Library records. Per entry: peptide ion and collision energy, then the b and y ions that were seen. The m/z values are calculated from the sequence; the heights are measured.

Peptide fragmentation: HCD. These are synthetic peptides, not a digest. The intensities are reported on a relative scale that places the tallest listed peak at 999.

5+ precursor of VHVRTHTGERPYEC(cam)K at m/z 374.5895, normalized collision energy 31
519.737, int 999 [y_8^2]
307.143, int 769 [y_2]
237.135, int 679 [b_2]
544.935, int 559 [y_13^3]
147.113, int 370 [y_1]
570.261, int 340 [y_9^2]
511.912, int 250 [y_12^3]
696.302, int 210 [y_5]
491.227, int 190 [y_7^2]
426.705, int 140 [y_6^2]
365.709, int 130 [b_6^2]
478.585, int 130 [b_12^3]
348.655, int 120 [y_5^2]
521.599, int 110 [b_13^3]
436.186, int 70 [y_3]
244.142, int 60 [b_6^3]
424.230, int 60 [b_11^3]
509.265, int 50 [b_9^2]
599.249, int 50 [y_4]
426.196, int 40 [y_10^3]
587.315, int 40 [b_10^2]
336.203, int 30 [b_3]
391.879, int 30 [b_10^3]
492.304, int 30 [b_4]
638.791, int 30 [y_10^2]
246.656, int 20 [b_4^2]
339.846, int 20 [b_9^3]
717.373, int 20 [b_12^2]
1038.467, int 20 [y_8]

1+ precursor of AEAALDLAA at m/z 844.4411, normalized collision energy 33
272.124, int 999 [b_3]
343.161, int 609 [b_4]
571.272, int 529 [b_6]
201.087, int 380 [b_2]
684.356, int 100 [b_7]
161.092, int 50 [y_2]
755.393, int 30 [b_8]
274.176, int 20 [y_3]

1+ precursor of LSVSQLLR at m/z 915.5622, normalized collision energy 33
175.119, int 999 [y_1]
515.282, int 410 [b_5]
628.366, int 310 [b_6]
288.203, int 170 [y_2]
401.287, int 90 [y_3]
387.224, int 80 [b_4]

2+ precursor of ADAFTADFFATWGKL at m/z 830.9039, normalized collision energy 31
258.108, int 999 [b_3]
317.218, int 549 [y_3]
187.071, int 509 [b_2]
503.298, int 420 [y_4]
604.345, int 330 [y_5]
260.197, int 300 [y_2]
1256.631, int 300 [y_11]
1155.583, int 260 [y_10]
1084.546, int 240 [y_9]
675.382, int 210 [y_6]
822.451, int 180 [y_7]
969.519, int 160 [y_8]
506.225, int 140 [b_5]
405.177, int 100 [b_4]
132.102, int 60 [y_1]
1403.699, int 50 [y_12]
692.289, int 40 [b_7]

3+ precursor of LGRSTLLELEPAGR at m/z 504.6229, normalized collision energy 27
400.230, int 999 [y_4]
870.504, int 509 [b_8]
529.273, int 300 [y_5]
628.378, int 280 [b_6]
642.357, int 280 [y_6]
200.619, int 210 [y_4^2]
741.462, int 200 [b_7]
435.756, int 170 [b_8^2]
771.400, int 150 [y_7]
983.588, int 90 [b_9]
492.298, int 70 [b_9^2]
1112.631, int 60 [b_10]
303.178, int 50 [y_3]
232.140, int 40 [y_2]
371.235, int 30 [b_7^2]
515.294, int 30 [b_5]
314.692, int 20 [b_6^2]
884.484, int 20 [y_8]
175.119, int 10 [y_1]
321.682, int 10 [y_6^2]
556.819, int 10 [b_10^2]

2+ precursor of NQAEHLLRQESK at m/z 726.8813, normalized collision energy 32
243.109, int 999 [b_2]
1010.574, int 958 [y_8]
1210.654, int 791 [y_10]
760.431, int 687 [y_6]
873.515, int 603 [y_7]
314.146, int 583 [b_3]
647.347, int 583 [y_5]
610.313, int 562 [b_10^2]
1139.617, int 541 [y_9]
234.145, int 520 [y_2]
605.831, int 500 [y_10^2]
653.829, int 416 [b_11^2]
693.331, int 395 [b_6]
1219.618, int 354 [b_10]
580.247, int 333 [b_5]
505.791, int 312 [y_8^2]
669.860, int 270 [y_11^2]
443.188, int 208 [b_4]
806.416, int 187 [b_7]
147.113, int 166 [y_1]
491.246, int 146 [y_4]
962.517, int 146 [b_8]
570.312, int 104 [y_9^2]
363.187, int 83 [y_3]
481.762, int 83 [b_8^2]
545.791, int 83 [b_9^2]
1090.575, int 83 [b_9]

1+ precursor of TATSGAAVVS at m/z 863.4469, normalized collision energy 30
560.267, int 999 [b_7]
659.336, int 749 [b_8]
489.230, int 421 [b_6]
274.140, int 125 [b_3]
758.404, int 125 [b_9]
418.193, int 109 [b_5]
173.092, int 94 [b_2]
205.118, int 78 [y_2]

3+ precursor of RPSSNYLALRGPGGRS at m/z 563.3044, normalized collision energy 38
766.402, int 999 [y_15^2]
530.268, int 777 [y_6]
542.268, int 749 [b_5]
705.331, int 721 [b_6]
674.360, int 305 [y_13^2]
473.247, int 250 [y_5]
717.876, int 250 [y_14^2]
889.453, int 250 [b_8]
106.050, int 194 [y_1]
579.823, int 194 [b_10^2]
713.881, int 194 [b_14^2]
818.416, int 194 [b_7]
1002.537, int 111 [b_9]
237.127, int 83 [y_5^2]
353.169, int 83 [b_6^2]
428.225, int 83 [b_4]
445.230, int 83 [b_8^2]
608.333, int 83 [b_11^2]
630.844, int 83 [y_12^2]
376.194, int 55 [y_4]
400.230, int 55 [y_8^2]
409.711, int 55 [b_7^2]
435.749, int 55 [y_9^2]
492.291, int 55 [y_10^2]
573.823, int 55 [y_11^2]
685.370, int 55 [b_13^2]
343.688, int 28 [y_7^2]

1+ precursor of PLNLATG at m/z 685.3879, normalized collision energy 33
325.187, int 999 [b_3]
438.271, int 340 [b_4]
211.144, int 220 [b_2]
509.308, int 150 [b_5]
610.356, int 40 [b_6]
177.087, int 20 [y_2]
248.124, int 20 [y_3]